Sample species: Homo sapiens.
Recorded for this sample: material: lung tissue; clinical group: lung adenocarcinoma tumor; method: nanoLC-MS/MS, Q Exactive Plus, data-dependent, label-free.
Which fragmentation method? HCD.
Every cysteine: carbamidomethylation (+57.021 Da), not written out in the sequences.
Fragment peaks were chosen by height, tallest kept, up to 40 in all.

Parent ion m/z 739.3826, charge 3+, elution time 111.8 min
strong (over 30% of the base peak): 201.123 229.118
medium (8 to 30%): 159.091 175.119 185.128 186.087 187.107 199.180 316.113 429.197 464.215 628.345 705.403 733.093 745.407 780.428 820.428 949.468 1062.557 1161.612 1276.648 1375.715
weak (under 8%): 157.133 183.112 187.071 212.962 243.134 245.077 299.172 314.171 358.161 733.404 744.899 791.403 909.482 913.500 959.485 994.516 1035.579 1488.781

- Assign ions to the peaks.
  464.215 [y4]; 705.403 [y6]; 820.428 [y7]; 949.468 [y8]; 1062.557 [y9]; 1161.612 [y10]; 1276.648 [y11]; 1375.715 [y12]; 1488.781 [y13]; 744.899 [y13²⁺]; 780.428 [y14²⁺]; 994.516 [y18²⁺]; 229.118 [b2]; 201.123 [a2]; 157.133 [LA-CO internal]; 185.128 [LA internal]; 187.071 [AD internal]; 243.134 [EL internal]; 245.077 [DE internal]; 314.171 [ELA internal]; 316.113 [ADE internal]; 358.161 [DEL internal]; 429.197 [LADE internal]; 745.407 [y13²⁺ 13C]

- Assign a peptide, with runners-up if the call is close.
  DLADELALVDVIEDKLKGEM
Confidence: 0.99